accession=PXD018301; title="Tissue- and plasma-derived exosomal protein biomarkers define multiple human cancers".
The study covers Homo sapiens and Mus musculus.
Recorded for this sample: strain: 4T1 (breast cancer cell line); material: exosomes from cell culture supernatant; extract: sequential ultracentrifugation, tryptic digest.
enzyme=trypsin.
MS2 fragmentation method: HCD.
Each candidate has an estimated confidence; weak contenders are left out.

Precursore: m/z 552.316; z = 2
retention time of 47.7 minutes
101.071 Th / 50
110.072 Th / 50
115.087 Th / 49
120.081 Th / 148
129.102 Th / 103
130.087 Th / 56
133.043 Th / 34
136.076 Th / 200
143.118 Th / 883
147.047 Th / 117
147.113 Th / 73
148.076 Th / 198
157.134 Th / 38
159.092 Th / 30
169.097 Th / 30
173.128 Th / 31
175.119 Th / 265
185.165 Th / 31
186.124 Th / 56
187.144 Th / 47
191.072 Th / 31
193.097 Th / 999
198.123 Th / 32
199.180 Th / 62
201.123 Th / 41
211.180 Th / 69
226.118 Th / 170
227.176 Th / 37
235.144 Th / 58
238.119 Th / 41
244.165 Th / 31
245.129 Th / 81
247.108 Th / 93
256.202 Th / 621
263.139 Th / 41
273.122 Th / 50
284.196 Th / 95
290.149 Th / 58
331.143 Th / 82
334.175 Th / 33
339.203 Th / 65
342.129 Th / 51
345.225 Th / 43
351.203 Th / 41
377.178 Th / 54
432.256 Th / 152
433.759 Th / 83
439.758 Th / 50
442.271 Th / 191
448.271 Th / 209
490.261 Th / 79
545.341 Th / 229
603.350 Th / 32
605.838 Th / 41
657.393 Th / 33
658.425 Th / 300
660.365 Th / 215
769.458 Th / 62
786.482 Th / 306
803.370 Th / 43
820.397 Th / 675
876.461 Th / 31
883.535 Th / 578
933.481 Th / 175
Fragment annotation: 101.07 -> immonium Q; 136.08 -> immonium Y; 175.12 -> y(1)+; 193.10 -> a(1)+; 290.15 -> a(2)+; 339.20 -> internal-PQL; 345.23 -> y(3)+; 432.26 -> y(4)+; 433.76 -> y(8)-NH3++; 442.27 -> y(8)++; 545.34 -> y(5)+; 658.43 -> y(6)+; 769.46 -> y(7)-NH3+; 786.48 -> y(7)+; 883.54 -> y(8)+
What it could be:
1) [Carbamidomethyl]-YPQLLSGIR (90%)
Modifications: carbamidomethylation on the N-terminus
Formula: C50H82N14O14
Calculated monoisotopic mass: 1102.6135 Da
Matched intensity: 40%
Backbone bonds with an ion: 7 of 8
Measured neutral mass: 1102.617 Da